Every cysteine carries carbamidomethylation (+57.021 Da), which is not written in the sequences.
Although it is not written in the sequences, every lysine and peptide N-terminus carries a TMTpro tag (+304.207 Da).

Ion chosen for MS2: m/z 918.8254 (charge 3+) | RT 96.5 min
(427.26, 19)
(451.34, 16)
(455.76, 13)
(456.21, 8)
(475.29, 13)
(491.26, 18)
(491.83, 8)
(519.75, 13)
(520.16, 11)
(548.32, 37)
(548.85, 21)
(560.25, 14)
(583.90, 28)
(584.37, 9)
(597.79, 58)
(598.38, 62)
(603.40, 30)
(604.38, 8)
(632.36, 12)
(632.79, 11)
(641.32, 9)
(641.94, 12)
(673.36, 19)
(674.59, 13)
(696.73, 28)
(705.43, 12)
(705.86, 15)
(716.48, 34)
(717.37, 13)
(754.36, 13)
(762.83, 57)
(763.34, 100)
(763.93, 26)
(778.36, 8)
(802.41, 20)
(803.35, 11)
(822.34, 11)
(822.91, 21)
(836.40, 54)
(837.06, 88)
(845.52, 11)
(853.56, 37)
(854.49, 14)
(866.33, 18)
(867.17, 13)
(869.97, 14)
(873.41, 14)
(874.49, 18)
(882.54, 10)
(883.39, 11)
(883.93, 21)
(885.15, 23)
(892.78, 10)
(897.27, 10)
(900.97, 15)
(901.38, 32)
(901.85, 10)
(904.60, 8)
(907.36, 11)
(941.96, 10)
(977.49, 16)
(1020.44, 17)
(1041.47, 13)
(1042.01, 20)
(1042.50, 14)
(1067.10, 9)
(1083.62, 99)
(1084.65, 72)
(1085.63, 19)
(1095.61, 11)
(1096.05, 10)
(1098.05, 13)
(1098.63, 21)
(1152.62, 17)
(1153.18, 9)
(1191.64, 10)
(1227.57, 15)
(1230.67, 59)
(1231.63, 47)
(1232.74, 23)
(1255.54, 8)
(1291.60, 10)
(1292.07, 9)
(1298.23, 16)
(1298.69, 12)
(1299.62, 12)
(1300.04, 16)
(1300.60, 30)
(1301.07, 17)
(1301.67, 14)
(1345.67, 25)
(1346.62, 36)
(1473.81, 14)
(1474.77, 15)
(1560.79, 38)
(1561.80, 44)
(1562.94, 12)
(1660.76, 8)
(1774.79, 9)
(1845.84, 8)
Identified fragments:
- 560.25: y(5)
- 673.36: y(6) +L
- 802.41: y(7) +E
- 873.41: y(8) +A
- 1083.62: y(10) +PL
- 1230.67: y(11) +F
- 1345.67: y(12) +D
- 1473.81: y(13) +Q
- 1560.79: y(14) +S
- 475.29: b(2) +AV
- 603.40: b(3) +Q
- 716.48: b(4) +L
- 853.56: b(5) +H
- 427.26: b(5)++
- 455.76: b(6)++ +G
- 491.26: b(7)++ +A
- 1095.61: b(9) +GG
- 548.32: b(9)++
- 597.79: b(10)++ +V
- 705.86: b(12)++ +SQ
- 763.34: b(13)++ +D
- 836.40: b(14)++ +F
- 885.15: b(15)++ +P
- 1041.47: b(18)++ +LAE
- 1098.05: b(19)++ +L
- 1255.54: b(22)++ +WAG
- 882.54: a(6)
- 604.38: b(3) isotope
- 717.37: b(4) isotope
- 803.35: y(7) isotope
- 854.49: b(5) isotope
- 1084.65: y(10) isotope
- 1231.63: y(11) isotope
- 1474.77: y(13) isotope
- 1561.80: y(14) isotope
Rank 1: AVQLHGAGGVSQDFPLAELWAGAR
Confidence: 0.99
Also possible: n/a
Elemental formula: C118[13C]7H193N33[15N]2O35
Intensity explained: 48%
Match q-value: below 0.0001
Measured neutral mass: 2753.454 Da
Order not fixed by the main ion series: A1-V2, W20-G22, A23-R24

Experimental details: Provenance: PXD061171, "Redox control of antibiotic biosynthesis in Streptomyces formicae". organism=Streptomyces formicae. Conditions of this sample: material: whole-cell biomass; medium: SFM agar; time: 5 days growth. The peptides result from digestion with trypsin. Data were collected with CID fragmentation on Orbitrap Eclipse. Fragment tolerance: 0.5 m/z.